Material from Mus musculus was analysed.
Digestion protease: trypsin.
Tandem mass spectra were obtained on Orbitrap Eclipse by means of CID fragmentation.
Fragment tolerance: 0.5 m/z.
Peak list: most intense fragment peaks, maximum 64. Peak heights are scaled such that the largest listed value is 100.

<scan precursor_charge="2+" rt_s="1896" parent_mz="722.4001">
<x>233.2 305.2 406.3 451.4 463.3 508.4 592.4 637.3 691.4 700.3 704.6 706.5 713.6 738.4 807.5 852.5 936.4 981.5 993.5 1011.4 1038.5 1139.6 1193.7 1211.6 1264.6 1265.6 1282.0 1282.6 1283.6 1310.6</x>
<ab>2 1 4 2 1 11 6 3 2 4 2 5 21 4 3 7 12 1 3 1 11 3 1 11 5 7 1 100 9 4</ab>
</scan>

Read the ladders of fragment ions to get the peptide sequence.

The precursor is at m/z 722.4001, its charge is 2+, and its neutral mass is 1442.786 Da.

Start at 19.018 (water plus a proton) and follow the y series from the C-terminus:
y1 451.4: +432.4 = K(+304.21)
y2 508.4: +57.0 = G
y3 637.3: +128.9 = E
y4 738.4: +101.1 = T
y5 852.5: +114.1 = N
y ion 1038.5: +186.0 = possibly W, or A + D, or E + G, or S + V (order not shown)
Mass difference, last y ion to MH+: 405.3 = T with the terminal +304.21

b ions: N-terminus first, starting mass one proton (1.007):
b1 406.3: +405.3 = T with the terminal +304.21
b2 463.3: +57.0 = G
b3 592.4: +129.1 = E
b4 706.5: +114.1 = N
b5 807.5: +101.0 = T
b6 936.4: +128.9 = E
b7 993.5: +57.1 = G
Taking water and the last b ion from MH+ leaves 432.3 = K(+304.21)

The peptide matched here is [+304.2071]-TGENTEGK[+304.2071]; its mass is calculated as 1442.786 Da.

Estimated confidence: 0.99
Annotated peaks:
b1: 406.3
y1: 451.4
b2: 463.3
y2: 508.4
b3: 592.4
y3: 637.3
b4: 706.5
prec-H2O²⁺: 713.6
y4: 738.4
b5: 807.5
y5: 852.5
b6: 936.4
b7: 993.5
y7: 1038.5